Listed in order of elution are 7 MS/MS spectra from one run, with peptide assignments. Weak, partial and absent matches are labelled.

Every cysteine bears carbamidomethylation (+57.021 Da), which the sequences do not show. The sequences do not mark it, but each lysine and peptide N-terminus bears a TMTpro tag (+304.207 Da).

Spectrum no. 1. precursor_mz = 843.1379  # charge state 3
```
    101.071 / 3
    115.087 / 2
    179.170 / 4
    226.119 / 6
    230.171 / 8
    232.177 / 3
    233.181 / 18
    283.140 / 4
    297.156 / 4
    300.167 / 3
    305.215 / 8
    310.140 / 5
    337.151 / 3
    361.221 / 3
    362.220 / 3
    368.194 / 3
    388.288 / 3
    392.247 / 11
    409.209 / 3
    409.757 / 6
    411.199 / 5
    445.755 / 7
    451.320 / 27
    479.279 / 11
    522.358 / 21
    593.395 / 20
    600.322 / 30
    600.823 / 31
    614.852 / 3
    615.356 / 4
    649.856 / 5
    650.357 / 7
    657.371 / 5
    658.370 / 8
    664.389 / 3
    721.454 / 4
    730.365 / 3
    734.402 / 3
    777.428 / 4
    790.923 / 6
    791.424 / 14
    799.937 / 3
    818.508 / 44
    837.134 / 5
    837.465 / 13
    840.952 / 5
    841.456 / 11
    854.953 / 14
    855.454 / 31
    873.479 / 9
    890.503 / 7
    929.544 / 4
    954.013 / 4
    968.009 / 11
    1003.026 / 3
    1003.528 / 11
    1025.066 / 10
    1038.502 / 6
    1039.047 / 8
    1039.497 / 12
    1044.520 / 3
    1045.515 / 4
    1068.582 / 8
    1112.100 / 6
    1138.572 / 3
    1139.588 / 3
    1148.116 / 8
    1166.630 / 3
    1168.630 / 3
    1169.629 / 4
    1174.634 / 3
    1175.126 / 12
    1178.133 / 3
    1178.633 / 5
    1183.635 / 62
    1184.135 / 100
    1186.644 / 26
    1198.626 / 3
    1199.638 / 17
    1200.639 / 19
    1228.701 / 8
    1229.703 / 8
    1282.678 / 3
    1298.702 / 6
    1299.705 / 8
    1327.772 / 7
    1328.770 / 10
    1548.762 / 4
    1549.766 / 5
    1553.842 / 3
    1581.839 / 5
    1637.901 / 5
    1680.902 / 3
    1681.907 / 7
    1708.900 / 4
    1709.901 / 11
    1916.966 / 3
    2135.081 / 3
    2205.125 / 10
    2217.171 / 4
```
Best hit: SSPSARPPDVPGQ[Deamidated]QPQAAK, tentative, 50% or SSPSARPPDVPGQQPQAAK with an M+1 precursor, speculative, 15% or SSPSARPPDVPGQQ[Deamidated]PQAAK, speculative, 10%
Precursor neutral mass: 2526.392 Da
Peak annotations (best match): 818.508: y(5), 600.823: b(9)++ isotope, 855.454: b(14)++, 600.322: b(9)++, 451.320: y(1), 522.358: y(2), 593.395: y(3), 1200.639: b(9) isotope, 1199.638: b(9), 791.424: b(13)++, 837.465: prec-NH3+++, 479.279: b(2), 392.247: b(1), 1709.901: b(14), 1003.528: b(17)++, 968.009: b(16)++, 1328.770: y(10), 1025.066: y(17)++, 873.479: b(6)-NH3, 1229.703: y(9), 1039.047: b(18)++, 1068.582: y(18)++, 1299.705: b(10) isotope, 305.215: tag ion, 890.503: b(6), 650.357: b(10)++ isotope, 445.755: b(6)++, 1298.702: b(10), 226.119: internal-QP, 409.757: y(5)++, 1637.901: y(13), 649.856: b(10)++, 310.140: internal-PPD, 1581.839: b(13), 837.134: prec-H2O+++, 615.356: y(9)++, 721.454: y(4), 297.156: internal-PQA, 929.544: y(6)-NH3, 734.402: b(5), 409.209: internal-PPDV, 101.071: imm. Q, 1916.966: b(16)-H2O, 368.194: internal-PQAA

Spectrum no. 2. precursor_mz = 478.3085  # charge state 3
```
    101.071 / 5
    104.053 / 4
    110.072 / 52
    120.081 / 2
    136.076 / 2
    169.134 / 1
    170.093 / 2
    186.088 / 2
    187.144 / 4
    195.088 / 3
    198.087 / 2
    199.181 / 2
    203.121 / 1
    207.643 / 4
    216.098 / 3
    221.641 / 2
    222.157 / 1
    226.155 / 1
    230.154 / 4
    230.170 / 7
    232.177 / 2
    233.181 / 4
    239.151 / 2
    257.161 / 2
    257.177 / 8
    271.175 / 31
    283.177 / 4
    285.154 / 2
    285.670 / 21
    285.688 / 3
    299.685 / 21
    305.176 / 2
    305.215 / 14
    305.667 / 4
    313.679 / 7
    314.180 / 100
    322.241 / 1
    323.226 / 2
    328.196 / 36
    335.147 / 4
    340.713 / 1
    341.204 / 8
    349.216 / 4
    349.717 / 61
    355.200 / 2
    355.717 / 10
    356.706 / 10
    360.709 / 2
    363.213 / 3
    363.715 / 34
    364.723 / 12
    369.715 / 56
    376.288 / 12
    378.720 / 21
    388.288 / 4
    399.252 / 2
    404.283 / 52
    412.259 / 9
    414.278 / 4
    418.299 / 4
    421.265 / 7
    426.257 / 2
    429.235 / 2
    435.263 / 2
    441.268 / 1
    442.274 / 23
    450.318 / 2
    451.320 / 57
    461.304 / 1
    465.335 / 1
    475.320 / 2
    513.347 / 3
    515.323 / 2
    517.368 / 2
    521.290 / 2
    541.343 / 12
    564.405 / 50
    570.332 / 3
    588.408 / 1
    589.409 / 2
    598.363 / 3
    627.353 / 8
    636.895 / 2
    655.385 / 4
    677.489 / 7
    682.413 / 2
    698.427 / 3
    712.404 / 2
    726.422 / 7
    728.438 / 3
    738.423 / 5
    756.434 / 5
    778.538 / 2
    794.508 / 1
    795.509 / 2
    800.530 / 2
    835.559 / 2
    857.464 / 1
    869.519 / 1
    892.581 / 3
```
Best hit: VHGGTILK, firm, 99%
Mods: only the fixed ones; Theoretical neutral mass: 1431.9059 Da; Bonds covered: 7 of 7; Precursor neutral mass: 1431.904 Da; Residues whose order the peaks leave open: none
Peak annotations: 451.320: y(1), 369.715: b(5)-H2O++, 110.072: imm. H, 404.283: b(1), 564.405: y(2), 328.196: b(4)++, 271.175: b(2)++, 299.685: b(3)++, 378.720: b(5)++, 305.215: tag ion, 541.343: b(2), 376.288: a(1), 677.489: y(3), 756.434: b(5), 738.423: b(5)-H2O, 655.385: b(4), 513.347: a(2), 598.363: b(3), 216.098: internal-GGT, 195.088: internal-HG, 892.581: y(6), 728.438: a(5), 198.087: internal-GGT-H2O, 426.257: b(6)-H2O++, 778.538: y(4), 435.263: b(6)++, 515.323: y(7)++, 835.559: y(5), 869.519: b(6)

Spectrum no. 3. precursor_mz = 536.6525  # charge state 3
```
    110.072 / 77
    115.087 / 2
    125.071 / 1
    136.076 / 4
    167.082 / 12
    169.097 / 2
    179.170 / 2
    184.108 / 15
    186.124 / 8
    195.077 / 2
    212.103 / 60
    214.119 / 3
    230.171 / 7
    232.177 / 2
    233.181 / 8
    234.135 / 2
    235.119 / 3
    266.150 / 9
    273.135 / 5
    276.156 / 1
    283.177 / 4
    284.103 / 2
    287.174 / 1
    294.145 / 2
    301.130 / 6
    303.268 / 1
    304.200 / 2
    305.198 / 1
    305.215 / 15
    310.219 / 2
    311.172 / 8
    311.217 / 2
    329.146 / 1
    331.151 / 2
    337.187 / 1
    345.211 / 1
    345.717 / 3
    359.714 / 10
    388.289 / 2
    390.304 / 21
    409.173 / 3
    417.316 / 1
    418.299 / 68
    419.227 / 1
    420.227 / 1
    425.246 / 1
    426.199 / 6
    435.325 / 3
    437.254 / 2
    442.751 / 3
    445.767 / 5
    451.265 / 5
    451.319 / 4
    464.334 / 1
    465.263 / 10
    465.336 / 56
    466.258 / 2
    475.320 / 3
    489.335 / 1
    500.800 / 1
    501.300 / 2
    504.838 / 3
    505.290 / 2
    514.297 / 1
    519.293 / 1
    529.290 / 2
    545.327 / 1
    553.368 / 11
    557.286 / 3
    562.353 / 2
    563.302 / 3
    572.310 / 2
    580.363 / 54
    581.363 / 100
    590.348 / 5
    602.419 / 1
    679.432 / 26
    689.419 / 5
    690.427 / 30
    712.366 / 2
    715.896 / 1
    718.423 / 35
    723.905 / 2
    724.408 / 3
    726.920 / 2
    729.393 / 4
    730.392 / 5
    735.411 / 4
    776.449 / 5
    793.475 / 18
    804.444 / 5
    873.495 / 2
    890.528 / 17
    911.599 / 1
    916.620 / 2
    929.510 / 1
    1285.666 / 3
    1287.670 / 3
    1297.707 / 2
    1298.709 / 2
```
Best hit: none found
Precursor neutral mass: 1606.936 Da

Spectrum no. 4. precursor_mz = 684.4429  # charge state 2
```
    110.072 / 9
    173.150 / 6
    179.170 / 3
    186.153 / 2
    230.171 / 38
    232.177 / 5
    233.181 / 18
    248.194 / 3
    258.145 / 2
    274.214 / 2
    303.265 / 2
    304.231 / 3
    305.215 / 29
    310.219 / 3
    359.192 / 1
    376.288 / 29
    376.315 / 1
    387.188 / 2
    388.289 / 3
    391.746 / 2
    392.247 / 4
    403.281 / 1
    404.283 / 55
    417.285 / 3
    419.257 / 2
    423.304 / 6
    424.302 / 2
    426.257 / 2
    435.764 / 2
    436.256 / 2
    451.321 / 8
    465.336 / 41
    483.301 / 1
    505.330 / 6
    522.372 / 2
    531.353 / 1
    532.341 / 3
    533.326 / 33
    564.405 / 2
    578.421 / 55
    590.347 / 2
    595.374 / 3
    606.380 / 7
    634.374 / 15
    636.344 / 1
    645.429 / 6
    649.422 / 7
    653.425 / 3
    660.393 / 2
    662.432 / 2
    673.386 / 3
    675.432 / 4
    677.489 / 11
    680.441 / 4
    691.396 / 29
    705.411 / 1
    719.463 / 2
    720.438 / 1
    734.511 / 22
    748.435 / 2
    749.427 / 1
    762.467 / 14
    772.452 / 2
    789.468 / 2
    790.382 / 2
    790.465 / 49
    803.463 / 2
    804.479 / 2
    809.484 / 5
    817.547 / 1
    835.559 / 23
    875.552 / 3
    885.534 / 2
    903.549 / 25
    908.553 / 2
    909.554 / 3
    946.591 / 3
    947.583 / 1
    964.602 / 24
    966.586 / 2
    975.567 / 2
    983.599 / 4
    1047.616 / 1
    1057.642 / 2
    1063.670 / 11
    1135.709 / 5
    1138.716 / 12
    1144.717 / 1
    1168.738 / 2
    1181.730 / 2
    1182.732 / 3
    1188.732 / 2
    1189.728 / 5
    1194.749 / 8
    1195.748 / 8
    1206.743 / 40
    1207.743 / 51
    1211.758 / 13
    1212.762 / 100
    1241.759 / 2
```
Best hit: unidentified
Precursor neutral mass: 1366.871 Da

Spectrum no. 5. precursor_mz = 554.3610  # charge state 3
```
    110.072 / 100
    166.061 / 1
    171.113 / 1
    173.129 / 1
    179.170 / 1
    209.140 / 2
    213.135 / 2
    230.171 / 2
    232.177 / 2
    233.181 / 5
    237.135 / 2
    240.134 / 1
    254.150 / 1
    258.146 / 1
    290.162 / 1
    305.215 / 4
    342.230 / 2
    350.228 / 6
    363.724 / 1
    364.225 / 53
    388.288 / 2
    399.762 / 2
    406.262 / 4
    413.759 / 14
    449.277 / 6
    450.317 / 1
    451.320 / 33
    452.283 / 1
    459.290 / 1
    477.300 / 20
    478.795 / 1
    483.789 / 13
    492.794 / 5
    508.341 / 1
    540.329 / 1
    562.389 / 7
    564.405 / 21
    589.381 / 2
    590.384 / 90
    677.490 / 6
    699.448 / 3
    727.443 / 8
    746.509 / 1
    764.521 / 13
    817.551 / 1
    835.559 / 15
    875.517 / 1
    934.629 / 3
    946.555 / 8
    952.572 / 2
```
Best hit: TALHVASLIK, firm, 99%
Mods: only the fixed ones; Theoretical neutral mass: 1660.0533 Da; Bonds covered: 9 of 9; Precursor neutral mass: 1660.061 Da; Residues whose order the peaks leave open: none
Peak annotations: 110.072: imm. H, 590.384: b(3), 364.225: b(4)++, 451.320: y(1), 564.405: y(2), 477.300: b(2), 835.559: y(5), 413.759: b(5)++, 483.789: b(7)-H2O++, 764.521: y(4), 727.443: b(4), 562.389: a(3), 449.277: b(6)++, 677.490: y(3), 492.794: b(7)++, 406.262: b(1), 305.215: tag ion, 934.629: y(6), 699.448: a(4), 209.140: internal-HV-CO, 237.135: internal-HV, 459.290: b(2)-H2O, 746.509: y(4)-H2O, 171.113: internal-VA, 258.146: internal-VAS, 817.551: y(5)-H2O, 240.134: internal-VAS-H2O, 540.329: b(8)-H2O++

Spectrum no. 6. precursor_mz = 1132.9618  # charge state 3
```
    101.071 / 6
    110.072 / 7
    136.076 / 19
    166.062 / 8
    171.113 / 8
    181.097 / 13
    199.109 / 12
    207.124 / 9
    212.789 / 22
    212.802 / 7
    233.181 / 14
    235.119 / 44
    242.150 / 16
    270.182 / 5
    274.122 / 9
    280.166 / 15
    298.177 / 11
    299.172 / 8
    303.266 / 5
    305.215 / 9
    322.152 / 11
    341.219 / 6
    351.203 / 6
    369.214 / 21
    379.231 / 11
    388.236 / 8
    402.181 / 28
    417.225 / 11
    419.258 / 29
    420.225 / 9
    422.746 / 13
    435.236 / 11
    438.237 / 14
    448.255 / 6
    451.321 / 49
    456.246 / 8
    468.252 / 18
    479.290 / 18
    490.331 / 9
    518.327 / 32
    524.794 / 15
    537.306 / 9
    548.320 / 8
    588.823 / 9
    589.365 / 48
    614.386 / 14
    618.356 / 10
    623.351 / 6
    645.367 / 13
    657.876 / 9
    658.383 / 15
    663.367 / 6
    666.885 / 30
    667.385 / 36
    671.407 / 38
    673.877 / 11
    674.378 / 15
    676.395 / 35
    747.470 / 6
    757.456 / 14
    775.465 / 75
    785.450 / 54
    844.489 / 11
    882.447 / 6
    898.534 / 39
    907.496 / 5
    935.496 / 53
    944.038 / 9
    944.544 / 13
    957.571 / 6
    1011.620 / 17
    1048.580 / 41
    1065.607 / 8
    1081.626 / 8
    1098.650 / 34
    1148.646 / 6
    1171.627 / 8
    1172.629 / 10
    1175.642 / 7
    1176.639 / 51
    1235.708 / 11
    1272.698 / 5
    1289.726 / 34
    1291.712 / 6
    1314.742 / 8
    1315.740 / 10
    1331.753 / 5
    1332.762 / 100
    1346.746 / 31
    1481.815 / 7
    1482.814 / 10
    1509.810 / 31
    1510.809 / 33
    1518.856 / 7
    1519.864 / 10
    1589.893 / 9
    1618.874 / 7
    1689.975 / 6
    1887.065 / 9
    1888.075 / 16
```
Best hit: NVASVCLQIGYPTVASVPHSIINGYK with an M+1 precursor, firm, 99%
Mods: only the fixed ones; Theoretical neutral mass: 3394.8568 Da; Bonds covered: 22 of 25; Precursor neutral mass: 3395.864 Da (M+1 peak); Residues whose order the peaks leave open: P12-V14, S16-V17
Peak annotations: 1332.762: y(9), 775.465: b(5), 785.450: y(4), 935.496: b(6), 1176.639: b(8), 451.321: y(1), 589.365: b(3), 235.119: internal-PH, 1048.580: b(7), 898.534: y(5), 671.407: y(3), 667.385: y(9)++ isotope, 676.395: b(4), 1098.650: y(7), 1289.726: b(9), 1510.809: b(11) isotope, 518.327: b(2), 1346.746: b(10), 1509.810: b(11), 666.885: y(9)++, 419.258: b(1), 402.181: internal-CLQ, 369.214: internal-PTVA, 136.076: imm. Y, 1011.620: y(6), 1888.075: y(15) isotope, 242.150: internal-LQ, 658.383: b(4)-H2O, 280.166: internal-PTV-H2O, 614.386: y(2), 757.456: b(5)-H2O, 944.544: y(15)++ isotope, 181.097: internal-PT-H2O, 199.109: internal-PT, 1235.708: y(8), 435.236: internal-PHSI, 322.152: internal-PHS, 298.177: internal-PTV, 618.356: y(8)++, 1519.864: y(11) isotope, 1315.740: y(9)-NH3, 1482.814: a(11) isotope, 1887.065: y(15), 944.038: y(15)++, 490.331: a(2), 657.876: y(9)-H2O++, 305.215: tag ion, 1589.893: y(12), 274.122: internal-CL, 207.124: internal-PH-CO, 456.246: internal-PTVAS, 548.320: internal-PHSII, 299.172: internal-QIG, 1314.742: y(9)-H2O, 171.113: internal-VA, 1081.626: y(7)-NH3, 1481.815: a(11), 1518.856: y(11), 110.072: imm. H, 101.071: imm. Q, 341.219: internal-IIN, 747.470: a(5), 1148.646: a(8), 1272.698: b(9)-NH3, 907.496: a(6)

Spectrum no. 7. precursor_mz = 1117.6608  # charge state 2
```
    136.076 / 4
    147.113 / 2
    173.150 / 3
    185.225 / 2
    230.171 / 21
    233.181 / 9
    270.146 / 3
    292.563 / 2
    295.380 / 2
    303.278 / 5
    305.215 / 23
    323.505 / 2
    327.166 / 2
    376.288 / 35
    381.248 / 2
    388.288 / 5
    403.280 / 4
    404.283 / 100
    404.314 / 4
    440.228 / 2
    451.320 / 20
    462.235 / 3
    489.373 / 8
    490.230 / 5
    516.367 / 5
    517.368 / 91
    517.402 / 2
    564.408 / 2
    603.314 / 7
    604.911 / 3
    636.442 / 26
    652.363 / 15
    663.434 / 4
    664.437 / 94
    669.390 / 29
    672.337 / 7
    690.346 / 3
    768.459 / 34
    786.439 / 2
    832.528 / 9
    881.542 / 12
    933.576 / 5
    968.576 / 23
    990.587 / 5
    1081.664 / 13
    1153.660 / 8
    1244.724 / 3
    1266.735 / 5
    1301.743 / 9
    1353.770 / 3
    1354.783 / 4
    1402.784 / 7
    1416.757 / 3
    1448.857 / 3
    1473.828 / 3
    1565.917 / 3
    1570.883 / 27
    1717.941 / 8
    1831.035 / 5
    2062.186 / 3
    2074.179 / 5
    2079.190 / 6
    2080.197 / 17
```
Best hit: VLFPATGYLSIVW[Dioxidation]K, good, 90%
Mods: dioxidation on W13; Theoretical neutral mass: 2233.3008 Da; Bonds covered: 13 of 13; Precursor neutral mass: 2233.307 Da; Residues whose order the peaks leave open: none
Peak annotations: 404.283: b(1), 664.437: b(3), 517.368: b(2), 376.288: a(1), 768.459: y(3), 669.390: y(2), 1570.883: y(11), 636.442: a(3), 305.215: tag ion, 968.576: y(5), 451.320: y(1), 652.363: y(2)-NH3, 1081.664: y(6), 881.542: y(4), 1301.743: y(8), 832.528: b(5), 1717.941: y(12), 1153.660: b(8), 489.373: a(2), 603.314: internal-PATGYL, 1402.784: y(9), 490.230: internal-PATGY, 933.576: b(6), 1266.735: b(9), 990.587: b(7), 1831.035: y(13), 136.076: imm. Y, 1354.783: b(10) isotope, 1244.724: y(7), 1473.828: y(10), 1565.917: b(12), 270.146: internal-PAT, 1448.857: b(11)-H2O, 1353.770: b(10), 327.166: internal-PATG

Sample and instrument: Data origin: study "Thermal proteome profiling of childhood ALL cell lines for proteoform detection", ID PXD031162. The material is from Homo sapiens. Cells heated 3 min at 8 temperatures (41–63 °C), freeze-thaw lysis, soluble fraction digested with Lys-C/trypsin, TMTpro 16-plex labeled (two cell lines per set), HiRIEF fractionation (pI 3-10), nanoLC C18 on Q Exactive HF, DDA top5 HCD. Conditions of this sample: material: cells; health: childhood B cell precursor acute lymphoblastic leukemia; extract: soluble protein after heat treatment; fraction: 57. For digestion, trypsin was used. Data were collected with HCD fragmentation on Q Exactive HF.